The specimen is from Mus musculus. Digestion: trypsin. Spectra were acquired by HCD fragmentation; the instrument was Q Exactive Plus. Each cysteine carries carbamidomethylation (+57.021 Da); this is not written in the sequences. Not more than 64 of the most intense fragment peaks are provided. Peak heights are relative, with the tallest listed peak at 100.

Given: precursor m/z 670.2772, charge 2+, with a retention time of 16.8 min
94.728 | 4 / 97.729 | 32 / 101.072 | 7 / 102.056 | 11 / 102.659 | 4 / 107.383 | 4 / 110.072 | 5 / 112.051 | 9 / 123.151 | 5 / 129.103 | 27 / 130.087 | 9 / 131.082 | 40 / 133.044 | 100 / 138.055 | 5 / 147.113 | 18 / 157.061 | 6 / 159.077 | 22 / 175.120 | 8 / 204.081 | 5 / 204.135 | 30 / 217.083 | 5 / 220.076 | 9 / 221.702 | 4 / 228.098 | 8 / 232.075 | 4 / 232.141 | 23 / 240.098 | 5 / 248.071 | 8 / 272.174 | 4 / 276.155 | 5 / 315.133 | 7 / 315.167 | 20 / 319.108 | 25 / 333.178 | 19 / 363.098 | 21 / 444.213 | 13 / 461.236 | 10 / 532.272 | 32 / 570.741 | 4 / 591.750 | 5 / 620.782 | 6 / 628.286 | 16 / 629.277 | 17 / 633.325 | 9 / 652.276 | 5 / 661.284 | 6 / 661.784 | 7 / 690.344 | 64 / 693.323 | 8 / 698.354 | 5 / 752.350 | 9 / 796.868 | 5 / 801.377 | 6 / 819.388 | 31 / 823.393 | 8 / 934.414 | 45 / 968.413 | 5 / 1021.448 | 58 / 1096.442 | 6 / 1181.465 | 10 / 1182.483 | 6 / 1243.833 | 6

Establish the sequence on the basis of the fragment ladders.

Precursor neutral mass is 1338.540 Da (m/z 670.2772, charge state 2+).

y series | from C-terminus | start H2O + H+ (19.018):
y1 147.113: +128.095 = K
y2 204.135: +57.022 = G
y3 333.178: +129.043 = E
y4 461.236: +128.058 = Q
y5 532.272: +71.036 = A
y6 633.325: +101.053 = T
y7 690.344: +57.019 = G
y8 819.388: +129.044 = E
y9 934.414: +115.026 = D
y10 1021.448: +87.034 = S
Last y ion to MH+: 318.10 = an unassigned stretch

b series, read from the N-terminus, beginning at a proton (1.007):
b2 159.077: +158.070 = a gap that could be A + S, or G + T
b3 319.108: +160.031 = C(+57.02)

From these steps alone: <gap 158.070>CSDEGTAQEGK.

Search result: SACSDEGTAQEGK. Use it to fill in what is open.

SA accounts for the 158.070 gap (calc. 158.069).
Calculated mass 1338.536 Da; observed 1338.540 Da.

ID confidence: very high
Fragment annotation: 147.113 (y1), 204.135 (y2), 333.178 (y3), 461.236 (y4), 532.272 (y5), 633.325 (y6), 690.344 (y7), 819.388 (y8), 934.414 (y9), 1021.448 (y10), 159.077 (b2), 319.108 (b3), 129.103 (y1-H2O), 130.087 (y1-NH3), 315.167 (y3-H2O), 444.213 (y4-NH3), 801.377 (y8-H2O), 131.082 (a2), 204.081 (AC-CO internal), 220.076 (CS-CO internal), 232.075 (AC internal), 248.071 (CS internal), 315.133 (QEG internal), 363.098 (CSD internal), 101.072 (Q immonium), 102.056 (E immonium), 133.044 (C(cam) immonium)